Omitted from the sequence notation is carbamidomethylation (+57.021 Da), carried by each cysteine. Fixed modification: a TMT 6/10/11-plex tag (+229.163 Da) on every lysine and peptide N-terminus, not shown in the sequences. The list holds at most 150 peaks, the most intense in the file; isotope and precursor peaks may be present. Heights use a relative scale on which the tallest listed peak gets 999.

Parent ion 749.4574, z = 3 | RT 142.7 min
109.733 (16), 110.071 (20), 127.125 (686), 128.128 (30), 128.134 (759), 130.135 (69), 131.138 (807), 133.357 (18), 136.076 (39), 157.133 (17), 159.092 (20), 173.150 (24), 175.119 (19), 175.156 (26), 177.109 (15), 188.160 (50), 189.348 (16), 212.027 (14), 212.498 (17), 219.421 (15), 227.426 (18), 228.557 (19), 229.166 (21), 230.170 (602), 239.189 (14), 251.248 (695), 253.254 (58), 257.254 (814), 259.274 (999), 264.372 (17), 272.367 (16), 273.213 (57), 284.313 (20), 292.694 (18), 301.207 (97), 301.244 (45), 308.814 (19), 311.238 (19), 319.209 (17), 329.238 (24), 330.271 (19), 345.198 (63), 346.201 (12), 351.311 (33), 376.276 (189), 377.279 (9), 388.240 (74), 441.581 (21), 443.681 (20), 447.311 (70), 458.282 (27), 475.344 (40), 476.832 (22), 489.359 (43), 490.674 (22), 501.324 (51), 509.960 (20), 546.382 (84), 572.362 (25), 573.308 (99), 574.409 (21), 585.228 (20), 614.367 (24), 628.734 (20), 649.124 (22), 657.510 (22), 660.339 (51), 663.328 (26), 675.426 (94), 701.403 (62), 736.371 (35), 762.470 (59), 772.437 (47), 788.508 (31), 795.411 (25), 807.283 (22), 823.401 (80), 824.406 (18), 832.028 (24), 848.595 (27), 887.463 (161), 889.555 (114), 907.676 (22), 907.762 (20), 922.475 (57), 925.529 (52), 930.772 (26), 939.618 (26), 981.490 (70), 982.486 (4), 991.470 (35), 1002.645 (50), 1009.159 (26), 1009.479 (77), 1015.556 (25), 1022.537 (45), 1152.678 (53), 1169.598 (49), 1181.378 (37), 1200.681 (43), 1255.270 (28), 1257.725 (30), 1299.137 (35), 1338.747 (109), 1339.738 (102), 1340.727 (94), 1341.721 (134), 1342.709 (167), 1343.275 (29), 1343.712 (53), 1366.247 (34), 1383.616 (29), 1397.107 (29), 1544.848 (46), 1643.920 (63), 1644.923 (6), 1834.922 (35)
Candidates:
* ASLAEADKITLEVAK [0.99]
Elemental formula: C92[13C]12H179N20[15N]3O30
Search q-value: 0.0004
Ions assigned:
127.125 reporter ion
128.128 reporter ion
128.134 reporter ion
130.135 reporter ion
131.138 reporter ion
230.170 whole tag
273.213 a1
301.207 b1
376.276 y1
377.279 y1 M+1
388.240 b2
447.311 y2
501.324 b3
546.382 y3
572.362 b4
675.426 y4
701.403 b5
772.437 b6
788.508 y5
887.463 b7
889.555 y6
1002.645 y7

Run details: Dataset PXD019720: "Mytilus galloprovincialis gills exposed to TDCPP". The sample was taken from Mytilus galloprovincialis. Experimental condition: run type: fraction series; material: gills; mixed conditions: control, solvent control (acetone) and TDCPP 10 µg/L at 7 and 28 days; extract: high pH reversed-phase peptide fraction; fraction: fraction 5. The enzyme used for digestion was trypsin. The measurements were made on LTQ Orbitrap Elite.